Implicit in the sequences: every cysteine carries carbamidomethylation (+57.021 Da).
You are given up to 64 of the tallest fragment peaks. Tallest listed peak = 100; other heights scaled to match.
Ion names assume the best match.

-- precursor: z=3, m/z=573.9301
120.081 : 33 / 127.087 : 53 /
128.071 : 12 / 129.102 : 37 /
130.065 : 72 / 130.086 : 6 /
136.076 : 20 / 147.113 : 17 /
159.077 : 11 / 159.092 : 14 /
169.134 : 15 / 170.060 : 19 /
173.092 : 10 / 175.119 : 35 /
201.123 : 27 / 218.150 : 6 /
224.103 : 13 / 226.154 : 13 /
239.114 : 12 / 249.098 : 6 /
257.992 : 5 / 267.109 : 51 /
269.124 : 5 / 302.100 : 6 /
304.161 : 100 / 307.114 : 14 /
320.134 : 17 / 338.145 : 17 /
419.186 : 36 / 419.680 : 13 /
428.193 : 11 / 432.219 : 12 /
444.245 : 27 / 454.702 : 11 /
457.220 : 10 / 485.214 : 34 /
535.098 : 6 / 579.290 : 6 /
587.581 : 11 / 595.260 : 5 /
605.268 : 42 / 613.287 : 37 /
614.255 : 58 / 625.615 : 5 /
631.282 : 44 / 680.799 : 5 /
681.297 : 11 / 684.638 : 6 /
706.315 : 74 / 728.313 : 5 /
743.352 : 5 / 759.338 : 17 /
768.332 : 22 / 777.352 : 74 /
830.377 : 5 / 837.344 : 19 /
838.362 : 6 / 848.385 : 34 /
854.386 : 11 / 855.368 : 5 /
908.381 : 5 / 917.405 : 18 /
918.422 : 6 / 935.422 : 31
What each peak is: immonium F (120.08) | int. SA (159.08) | immonium W (159.09) | int. AT (173.09) | y1 (175.12) | a2 (239.11) | b2-H2O (249.10) | b2 (267.11) | y2 (304.16) | b3-H2O (320.13) | b3 (338.15) | y3 (419.19) | a4 (457.22) | b4 (485.21) | y4 (605.27) | b5 (614.26) | y5 (706.32) | y6-H2O (759.34) | b6-NH3 (768.33) | y6 (777.35) | y7-H2O (830.38) | y7 (848.39) | b7-H2O (854.39) | b7-NH3 (855.37) | y8-H2O (917.41) | y8 (935.42)
Candidate sequences: {"HEAFEK(carb)SAATWDER": "99%"}
PTMs: carbamylation on K6; Formula: C74H106N22O26; Bonds covered: 12 of 13; From protein: Spectrin beta chain, non-erythrocytic 1 (SPTBN1, Q01082); Organism: Homo sapiens; Neutral mass: 1718.768 Da; Order not fixed by the main ion series: H1-E2

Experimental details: This sample is of Homo sapiens origin. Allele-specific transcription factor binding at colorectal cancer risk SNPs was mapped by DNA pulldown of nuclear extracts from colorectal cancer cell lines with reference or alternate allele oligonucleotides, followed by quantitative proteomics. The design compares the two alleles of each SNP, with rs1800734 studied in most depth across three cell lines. Sample details: strain: LoVo. Digestion: trypsin. Fragmentation = HCD.